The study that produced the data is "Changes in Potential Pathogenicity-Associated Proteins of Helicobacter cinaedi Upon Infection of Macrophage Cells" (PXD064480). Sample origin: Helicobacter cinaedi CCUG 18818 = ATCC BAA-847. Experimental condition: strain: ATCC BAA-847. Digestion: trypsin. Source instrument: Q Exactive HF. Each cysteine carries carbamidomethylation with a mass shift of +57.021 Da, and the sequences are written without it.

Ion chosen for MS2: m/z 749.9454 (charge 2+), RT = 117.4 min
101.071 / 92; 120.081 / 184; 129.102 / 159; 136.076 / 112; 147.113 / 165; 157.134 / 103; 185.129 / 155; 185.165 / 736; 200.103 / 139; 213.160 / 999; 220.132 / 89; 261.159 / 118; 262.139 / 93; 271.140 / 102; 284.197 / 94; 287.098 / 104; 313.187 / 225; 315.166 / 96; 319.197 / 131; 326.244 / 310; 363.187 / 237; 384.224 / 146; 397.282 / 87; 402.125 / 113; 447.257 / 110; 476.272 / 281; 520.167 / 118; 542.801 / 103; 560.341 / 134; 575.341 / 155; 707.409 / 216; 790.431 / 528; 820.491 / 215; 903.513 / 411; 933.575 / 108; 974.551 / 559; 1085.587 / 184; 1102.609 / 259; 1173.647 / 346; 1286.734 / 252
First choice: IVLAQAISQVLTDK, probability 0.75; IVLAQAISQVITDK, probability 0.25
Mass alone cannot separate the I and L versions.
Precursor neutral mass: 1497.876 Da
Annotated peaks, taking the likeliest candidate: 213.16 b2 | 185.17 a2 | 974.55 y9 | 790.43 y7 | 903.51 y8 | 1173.65 y11 | 326.24 b3 | 476.27 y4 | 1102.61 y10 | 1286.73 y12 | 363.19 y3 | 313.19 LAQ internal | 1085.59 y10-NH3 | 147.11 y1 | 129.10 y1-H2O | 575.34 y5 | 185.13 LA internal | 384.22 LAQA internal | 200.10 AQ internal | 542.80 y10-H2O^2 | 157.13 LA-CO internal | 271.14 AQA internal | 315.17 SQV internal | 284.20 VLA internal | 262.14 y2 | 101.07 immonium Q | 397.28 b4